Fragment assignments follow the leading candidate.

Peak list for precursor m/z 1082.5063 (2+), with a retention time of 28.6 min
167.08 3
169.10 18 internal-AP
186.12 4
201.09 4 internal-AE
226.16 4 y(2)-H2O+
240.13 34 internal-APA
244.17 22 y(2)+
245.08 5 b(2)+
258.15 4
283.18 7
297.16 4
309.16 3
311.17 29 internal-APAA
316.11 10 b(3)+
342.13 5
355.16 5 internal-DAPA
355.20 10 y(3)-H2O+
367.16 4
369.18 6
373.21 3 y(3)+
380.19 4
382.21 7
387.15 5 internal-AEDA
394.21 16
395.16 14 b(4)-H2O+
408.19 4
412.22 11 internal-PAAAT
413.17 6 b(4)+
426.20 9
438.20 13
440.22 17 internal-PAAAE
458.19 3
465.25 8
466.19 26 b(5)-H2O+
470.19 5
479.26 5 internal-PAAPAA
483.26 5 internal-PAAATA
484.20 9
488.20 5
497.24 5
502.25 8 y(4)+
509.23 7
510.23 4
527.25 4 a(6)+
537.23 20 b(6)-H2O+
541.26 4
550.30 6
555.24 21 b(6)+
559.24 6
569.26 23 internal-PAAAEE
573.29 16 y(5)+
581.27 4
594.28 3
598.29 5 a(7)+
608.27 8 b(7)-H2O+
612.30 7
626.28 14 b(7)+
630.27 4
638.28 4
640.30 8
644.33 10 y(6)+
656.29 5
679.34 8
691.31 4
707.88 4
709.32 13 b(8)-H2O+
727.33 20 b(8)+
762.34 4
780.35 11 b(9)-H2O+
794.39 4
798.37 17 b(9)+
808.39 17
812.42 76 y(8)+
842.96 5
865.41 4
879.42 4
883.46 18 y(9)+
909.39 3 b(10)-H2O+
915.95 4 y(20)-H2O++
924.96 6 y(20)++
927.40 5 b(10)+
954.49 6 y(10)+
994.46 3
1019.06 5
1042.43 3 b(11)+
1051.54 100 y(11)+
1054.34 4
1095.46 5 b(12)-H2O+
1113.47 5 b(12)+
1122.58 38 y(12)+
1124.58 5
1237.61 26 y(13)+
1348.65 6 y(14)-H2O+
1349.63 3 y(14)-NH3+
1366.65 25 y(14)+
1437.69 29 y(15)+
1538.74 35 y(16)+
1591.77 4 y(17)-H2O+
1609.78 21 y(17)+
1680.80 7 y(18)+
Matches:
- EDAPAAATAEDAPAAPAAAEEPK (99%)
Modified residues: none | Theoretical neutral mass: 2162.9968 Da | Precursor error: +0.6 ppm | Matched intensity: 77% | Backbone bonds with an ion: 19 of 22 | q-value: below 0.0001 | Protein: 14-3-3 domain-containing protein (FUG_LOCUS477301, A0A2H3FXZ8) | Protein positions: 254-276 | Order not shown by the fragments: E1-D2, P16-A17, P22-K23

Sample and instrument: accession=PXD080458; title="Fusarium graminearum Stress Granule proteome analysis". The sample originates from Fusarium graminearum. The sample: extract: stress granule-enriched fraction. The proteins were cleaved with trypsin. The measurements were made on Q Exactive.